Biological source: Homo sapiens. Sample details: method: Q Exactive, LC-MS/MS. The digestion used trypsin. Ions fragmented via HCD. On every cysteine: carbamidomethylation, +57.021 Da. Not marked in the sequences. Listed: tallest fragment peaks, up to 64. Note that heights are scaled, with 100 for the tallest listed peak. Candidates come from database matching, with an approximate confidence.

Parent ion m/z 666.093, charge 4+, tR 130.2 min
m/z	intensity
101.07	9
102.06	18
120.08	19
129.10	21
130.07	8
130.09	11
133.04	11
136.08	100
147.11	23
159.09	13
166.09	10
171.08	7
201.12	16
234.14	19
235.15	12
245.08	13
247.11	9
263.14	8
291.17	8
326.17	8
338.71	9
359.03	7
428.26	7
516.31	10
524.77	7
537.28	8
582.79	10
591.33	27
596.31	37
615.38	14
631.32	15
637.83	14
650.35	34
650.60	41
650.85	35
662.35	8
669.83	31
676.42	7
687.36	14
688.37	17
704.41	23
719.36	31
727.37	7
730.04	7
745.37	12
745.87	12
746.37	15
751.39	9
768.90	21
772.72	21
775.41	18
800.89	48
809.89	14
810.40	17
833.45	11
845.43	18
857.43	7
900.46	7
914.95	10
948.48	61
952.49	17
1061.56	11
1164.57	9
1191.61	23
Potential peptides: {"GRTIYLEDIYVM[+15.9949]PEYRGQGIGSK": "90%"}
Modifications: oxidation on M12
Formula: C118H185N31O37S
Backbone bonds with an ion: 12 of 22
Labelled peaks: immonium Q (101.07); immonium E (102.06); y1-H2O (129.10); y1-NH3 (130.09); immonium Y (136.08); y1 (147.11); y2 (234.14); internal YV-CO (235.15); internal ED (245.08); internal VM[+15.9949] (247.11); internal YV (263.14); y3 (291.17); b4 (428.26); b5 (591.33); y11 2+ (596.31); y12-CH4SO 2+ (637.83); b11 2+ (662.35); y12 2+ (669.83); a6 (676.42); y13-CH4SO 2+ (687.36); b6 (704.41); y13 2+ (719.36); y19 3+ (745.37); y14-CH4SO 2+ (768.90); y14 2+ (800.89); b7 (833.45); y15 2+ (857.43); y16 2+ (914.95); b8 (948.48); b9 (1061.56); y11 (1191.61)